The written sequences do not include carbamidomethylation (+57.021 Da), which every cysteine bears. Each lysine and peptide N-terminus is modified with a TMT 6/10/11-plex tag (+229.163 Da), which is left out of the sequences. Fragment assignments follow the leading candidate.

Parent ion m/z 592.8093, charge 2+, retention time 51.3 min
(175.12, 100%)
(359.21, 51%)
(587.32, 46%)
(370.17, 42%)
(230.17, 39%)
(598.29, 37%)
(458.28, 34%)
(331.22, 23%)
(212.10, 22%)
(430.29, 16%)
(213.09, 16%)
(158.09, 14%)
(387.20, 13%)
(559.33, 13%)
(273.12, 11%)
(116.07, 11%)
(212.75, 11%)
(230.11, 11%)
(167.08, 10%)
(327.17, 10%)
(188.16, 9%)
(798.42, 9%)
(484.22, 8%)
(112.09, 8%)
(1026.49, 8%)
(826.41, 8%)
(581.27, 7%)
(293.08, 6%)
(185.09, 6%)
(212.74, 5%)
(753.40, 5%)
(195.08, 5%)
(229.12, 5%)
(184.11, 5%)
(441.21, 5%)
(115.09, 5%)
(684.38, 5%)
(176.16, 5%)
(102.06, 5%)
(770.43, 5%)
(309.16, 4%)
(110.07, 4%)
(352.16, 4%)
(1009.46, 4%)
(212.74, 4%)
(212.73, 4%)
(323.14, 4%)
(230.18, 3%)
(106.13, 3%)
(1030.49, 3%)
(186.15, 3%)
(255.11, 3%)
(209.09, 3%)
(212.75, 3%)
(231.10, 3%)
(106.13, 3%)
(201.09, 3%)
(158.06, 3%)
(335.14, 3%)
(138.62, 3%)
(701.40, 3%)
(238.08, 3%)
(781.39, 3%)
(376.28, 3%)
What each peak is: y1 = 175.12 | b1 = 359.21 | b3 = 587.32 | y3-NH3 = 370.17 | intact tag = 230.17 | y5 = 598.29 | b2 = 458.28 | a1 = 331.22 | internal-PN = 212.10 | a2 = 430.29 | internal-PD = 213.09 | y1-NH3 = 158.09 | y3 = 387.20 | a3 = 559.33 | y2-NH3 = 273.12 | b5 = 798.42 | y4-NH3 = 484.22 | imm R-NH3 = 112.09 | y7 = 826.41 | y5-NH3 = 581.27 | internal-PD-CO = 185.09 | internal-VE = 229.12 | internal-PN-CO = 184.11 | b4 = 684.38 | imm E = 102.06 | a5 = 770.43 | internal-PNP = 309.16 | b5-NH3 = 781.39
Sequences that fit:
- EVEPNPDR: 99%
Modified residues: only the fixed ones
Molecular formula: C47[13C]4H82N13[15N]O18
Monoisotopic mass: 1183.6036 Da
Matched intensity: 76%
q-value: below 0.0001
Stretches of unproven order: P6-D7

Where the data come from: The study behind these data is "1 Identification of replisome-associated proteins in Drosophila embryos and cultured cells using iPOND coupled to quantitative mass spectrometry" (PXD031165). Organism(s): Drosophila melanogaster. Sample details: material: whole embryos; time: 3-5 h after egg laying (post-MZT); extract: iPOND streptavidin pull-down of EdU-labelled nascent chromatin; multiplexed conditions: EdU pulse and thymidine chase replicates. Peptides were generated by digestion with trypsin. The data were collected using HCD fragmentation.